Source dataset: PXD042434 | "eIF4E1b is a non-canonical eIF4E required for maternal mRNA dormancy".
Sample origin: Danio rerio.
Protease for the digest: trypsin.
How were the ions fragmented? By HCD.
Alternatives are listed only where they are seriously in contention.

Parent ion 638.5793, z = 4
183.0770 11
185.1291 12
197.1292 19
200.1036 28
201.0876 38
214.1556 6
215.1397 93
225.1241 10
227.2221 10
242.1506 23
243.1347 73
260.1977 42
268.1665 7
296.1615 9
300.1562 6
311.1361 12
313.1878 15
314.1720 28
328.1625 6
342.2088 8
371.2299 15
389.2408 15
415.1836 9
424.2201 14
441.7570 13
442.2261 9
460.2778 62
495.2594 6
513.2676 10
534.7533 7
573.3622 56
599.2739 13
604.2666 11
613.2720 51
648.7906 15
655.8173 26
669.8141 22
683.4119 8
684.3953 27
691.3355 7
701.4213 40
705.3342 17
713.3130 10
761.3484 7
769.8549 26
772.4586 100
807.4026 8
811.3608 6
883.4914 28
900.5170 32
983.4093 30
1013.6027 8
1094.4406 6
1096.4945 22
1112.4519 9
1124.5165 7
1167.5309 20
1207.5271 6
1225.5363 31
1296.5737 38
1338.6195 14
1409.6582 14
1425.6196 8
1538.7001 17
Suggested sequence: LEGDSTELHDQIAELQAQIAELK
Assignment confidence: near certain
PTMs: none | Theoretical neutral mass: 2550.2813 Da | Mass error: +2.6 ppm | Explained intensity: 76% | Backbone bonds with an ion: 14 of 22 | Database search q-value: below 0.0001 | Protein match: Myosin-9 isoform X1 (myh9b, A0AC58J082) | Position in protein: 1056-1078 | Observed mass: 2550.288 Da | Order not fixed by the main ion series: L1-E2, S5-Q11, L22-K23
Assigned peaks: 183.08 AE-H2O internal | 185.13 IA internal | 200.10 QA internal | 201.09 AE internal | 214.16 QI-CO internal | 215.14 a2 | 225.12 b2-H2O | 242.15 QI internal | 243.13 b2 | 260.20 y2 | 296.16 IAE-H2O internal | 300.16 b3 | 313.19 QIA internal | 314.17 IAE internal | 328.16 QAQ internal | 342.21 y6-H2O²⁺ | 371.23 y3-H2O | 389.24 y3 | 415.18 b4 | 441.76 y8-H2O²⁺ | 460.28 y4 | 573.36 y5 | 604.27 b11-H2O²⁺ | 613.27 b11²⁺ | 669.81 b12²⁺ | 683.41 y6-H2O | 684.40 y6-NH3 | 701.42 y6 | 705.33 b13²⁺ | 761.35 b14-NH3²⁺ | 769.85 b14²⁺ | 772.46 y7 | 883.49 y8-NH3 | 900.52 y8 | 1013.60 y9 | 1207.53 b11-H2O | 1225.54 b11 | 1338.62 b12 | 1409.66 b13 | 1538.70 b14